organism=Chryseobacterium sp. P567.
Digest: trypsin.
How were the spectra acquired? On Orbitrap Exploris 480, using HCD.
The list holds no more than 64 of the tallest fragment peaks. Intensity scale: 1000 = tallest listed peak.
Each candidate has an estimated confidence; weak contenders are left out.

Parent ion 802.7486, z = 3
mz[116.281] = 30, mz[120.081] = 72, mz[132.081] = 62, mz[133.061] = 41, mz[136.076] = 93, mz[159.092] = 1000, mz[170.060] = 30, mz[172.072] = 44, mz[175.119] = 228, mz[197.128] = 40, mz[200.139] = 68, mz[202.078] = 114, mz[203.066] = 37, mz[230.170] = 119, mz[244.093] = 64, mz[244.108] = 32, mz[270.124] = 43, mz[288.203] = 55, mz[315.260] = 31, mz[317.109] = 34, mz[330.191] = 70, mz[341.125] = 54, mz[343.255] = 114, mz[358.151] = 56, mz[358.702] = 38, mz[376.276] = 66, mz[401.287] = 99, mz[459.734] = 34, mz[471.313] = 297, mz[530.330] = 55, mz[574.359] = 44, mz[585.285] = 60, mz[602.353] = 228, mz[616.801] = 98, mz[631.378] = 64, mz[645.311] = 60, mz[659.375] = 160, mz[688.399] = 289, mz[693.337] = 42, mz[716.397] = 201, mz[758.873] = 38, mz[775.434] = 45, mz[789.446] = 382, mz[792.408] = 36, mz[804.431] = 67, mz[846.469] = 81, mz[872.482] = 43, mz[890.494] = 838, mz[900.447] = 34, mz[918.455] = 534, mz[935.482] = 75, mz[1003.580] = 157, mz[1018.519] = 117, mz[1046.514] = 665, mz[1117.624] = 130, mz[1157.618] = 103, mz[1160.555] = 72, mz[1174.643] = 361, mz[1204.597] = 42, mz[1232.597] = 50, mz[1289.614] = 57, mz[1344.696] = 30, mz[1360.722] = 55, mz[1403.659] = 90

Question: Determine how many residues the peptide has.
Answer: Residues: 20.

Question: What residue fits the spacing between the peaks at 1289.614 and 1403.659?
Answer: The difference is 114.045, which corresponds to asparagine (N), residue mass 114.043.

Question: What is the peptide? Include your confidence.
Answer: (+229.16)-LQMGGSDQWGNITTGTELIR
Probability correct: 99%
Competing matches: nothing close

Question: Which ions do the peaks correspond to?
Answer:
  159.092 imm W
  172.072 internal-GN
  175.119 y1
  203.066 internal-SD
  230.170 tag ion
  244.093 internal-DQ
  244.108 internal-WG
  288.203 y2
  315.260 a1
  317.109 internal-GGSD
  343.255 b1
  358.151 internal-WGN
  401.287 y3
  471.313 b2
  530.330 y4
  574.359 a3
  602.353 b3
  631.378 y5
  659.375 b4
  688.399 y6
  716.397 b5
  789.446 y7
  872.482 y8-H2O
  890.494 y8
  900.447 b7-H2O
  918.455 b7
  1003.580 y9
  1018.519 a8
  1046.514 b8
  1117.624 y10
  1157.618 y11-NH3
  1174.643 y11
  1204.597 a9
  1232.597 b9
  1289.614 b10
  1360.722 y12
  1403.659 b11